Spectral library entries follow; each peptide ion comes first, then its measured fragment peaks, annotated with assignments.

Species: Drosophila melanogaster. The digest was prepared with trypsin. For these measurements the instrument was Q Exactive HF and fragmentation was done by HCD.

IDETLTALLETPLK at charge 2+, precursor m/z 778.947
1) 120.082 / 3125
2) 123.716 / 1271
3) 126.055 / 1481
4) 129.103 / 1377 "y1-H2O"
5) 133.076 / 1699
6) 138.055 / 1615
7) 147.114 / 1841 "y1"
8) 164.708 / 1044
9) 186.078 / 1431
10) 201.124 / 2186 "a2"
11) 204.086 / 1371
12) 211.144 / 1194 "int(PL)"
13) 229.119 / 3542 "b2"
14) 244.168 / 1128
15) 245.078 / 1366 "int(DE)"
16) 303.455 / 2335
17) 303.499 / 5347
18) 328.114 / 1337 "int(DET-H2O)"
19) 346.124 / 1721 "int(DET)"
20) 357.251 / 5635 "y3"
21) 441.198 / 2333 "b4-H2O"
22) 454.305 / 1177
23) 458.299 / 3613 "y4"
24) 459.211 / 1635 "b4"
25) 528.304 / 980
26) 532.508 / 957
27) 568.131 / 1021
28) 587.344 / 1737 "y5"
29) 613.283 / 1014
30) 700.428 / 2598 "y6"
31) 714.395 / 1367
32) 732.458 / 1190
33) 813.518 / 4419 "y7"
34) 878.446 / 1016
35) 884.541 / 3962 "y8"
36) 985.599 / 10000 "y9"
37) 1098.683 / 2979 "y10"
38) 1099.718 / 1110
39) 1199.718 / 1383
40) 1328.761 / 1212 "y12"
P(correct): 99%